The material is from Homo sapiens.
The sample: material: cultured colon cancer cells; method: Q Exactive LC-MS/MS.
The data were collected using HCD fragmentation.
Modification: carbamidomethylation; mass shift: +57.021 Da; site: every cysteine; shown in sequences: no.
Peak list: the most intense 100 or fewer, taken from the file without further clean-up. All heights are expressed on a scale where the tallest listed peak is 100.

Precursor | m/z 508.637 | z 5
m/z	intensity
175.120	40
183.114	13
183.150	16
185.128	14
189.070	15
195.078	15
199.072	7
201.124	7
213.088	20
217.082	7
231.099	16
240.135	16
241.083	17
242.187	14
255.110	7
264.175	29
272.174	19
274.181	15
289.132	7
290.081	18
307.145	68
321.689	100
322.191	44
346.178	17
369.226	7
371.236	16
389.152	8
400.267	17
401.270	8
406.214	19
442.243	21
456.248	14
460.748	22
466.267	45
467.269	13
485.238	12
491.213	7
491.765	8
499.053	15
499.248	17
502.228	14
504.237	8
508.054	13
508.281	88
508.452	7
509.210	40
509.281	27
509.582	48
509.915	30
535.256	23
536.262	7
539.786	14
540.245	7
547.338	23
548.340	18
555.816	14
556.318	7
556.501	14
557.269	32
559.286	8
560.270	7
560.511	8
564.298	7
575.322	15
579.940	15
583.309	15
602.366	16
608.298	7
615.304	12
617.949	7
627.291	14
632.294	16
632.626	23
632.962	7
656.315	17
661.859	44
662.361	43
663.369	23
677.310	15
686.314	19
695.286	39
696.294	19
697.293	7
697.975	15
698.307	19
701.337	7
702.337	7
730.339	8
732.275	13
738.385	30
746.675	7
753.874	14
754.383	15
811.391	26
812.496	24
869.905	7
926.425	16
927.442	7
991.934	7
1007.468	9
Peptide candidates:
- GMLKEEDDDTERLPSKCEVCK [0.99]
Modified residues: only the fixed ones
Monoisotopic mass: 2538.1400 Da
Matched intensity: 16%
From protein: Protein canopy homolog 4 (CNPY4, Q8N129)
Measured neutral mass: 2538.149 Da
Order taken from the database: G1-M2, K4-E6, T10-L13, P14-K16, C20-K21
Explained peaks: y2 at 307.145, y3 at 406.214, y4 at 535.256, y5 at 695.286, y8 at 1007.468, y8²⁺ at 504.237, y12²⁺ at 753.874, y13²⁺ at 811.391, y15²⁺ at 926.425, y15³⁺ at 617.949, y18³⁺ at 746.675, b2 at 189.070, y2-H2O at 289.132, y4 isotope at 536.262, y5 isotope at 696.294, y5 2nd isotope at 697.293